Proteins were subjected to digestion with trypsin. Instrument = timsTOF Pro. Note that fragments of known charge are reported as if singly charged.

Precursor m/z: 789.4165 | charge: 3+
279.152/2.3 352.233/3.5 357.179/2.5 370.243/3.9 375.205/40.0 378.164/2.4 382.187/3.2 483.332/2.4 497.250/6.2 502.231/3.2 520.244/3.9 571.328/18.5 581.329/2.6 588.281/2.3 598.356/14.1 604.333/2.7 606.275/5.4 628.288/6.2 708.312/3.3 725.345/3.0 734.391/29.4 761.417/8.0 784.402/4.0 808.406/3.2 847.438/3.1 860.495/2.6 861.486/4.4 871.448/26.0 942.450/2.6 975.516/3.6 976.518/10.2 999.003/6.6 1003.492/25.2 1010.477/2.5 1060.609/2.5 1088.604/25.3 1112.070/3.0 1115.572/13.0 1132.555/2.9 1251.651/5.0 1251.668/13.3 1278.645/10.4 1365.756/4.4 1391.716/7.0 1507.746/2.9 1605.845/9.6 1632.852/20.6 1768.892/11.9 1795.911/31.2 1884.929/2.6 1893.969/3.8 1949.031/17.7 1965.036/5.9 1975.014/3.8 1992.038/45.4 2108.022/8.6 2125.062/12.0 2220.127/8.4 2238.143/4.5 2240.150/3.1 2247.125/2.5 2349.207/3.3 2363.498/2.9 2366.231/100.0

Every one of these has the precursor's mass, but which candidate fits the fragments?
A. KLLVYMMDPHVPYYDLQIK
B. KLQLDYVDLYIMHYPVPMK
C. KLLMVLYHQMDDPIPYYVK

Best fit: B
Series b and y, matched ions: 3 for A, 25 for B and 3 for C.

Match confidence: 99%
Peak labels: 352.233 b3-H2O; 357.179 internal QLD; 370.243 b3; 375.205 y3; 378.164 internal DYV; 483.332 b4; 497.250 internal HYPV; 520.244 internal QLDY; 571.328 y5; 581.329 b5-NH3; 598.356 b5; 734.391 y6; 761.417 b6; 808.406 b13-NH3++; 860.495 b7; 871.448 y7; 942.450 y15++; 975.516 b8; 999.003 y16++; 1060.609 a9; 1088.604 b9; 1115.572 y9; 1251.668 b10; 1278.645 y10; 1391.716 y11; 1605.845 y13; 1632.852 b13; 1768.892 y14; 1795.911 b14; 1975.014 b16-NH3; 1992.038 b16; 2108.022 y17-NH3; 2125.062 y17; 2220.127 b18; 2238.143 y18; 2366.231 p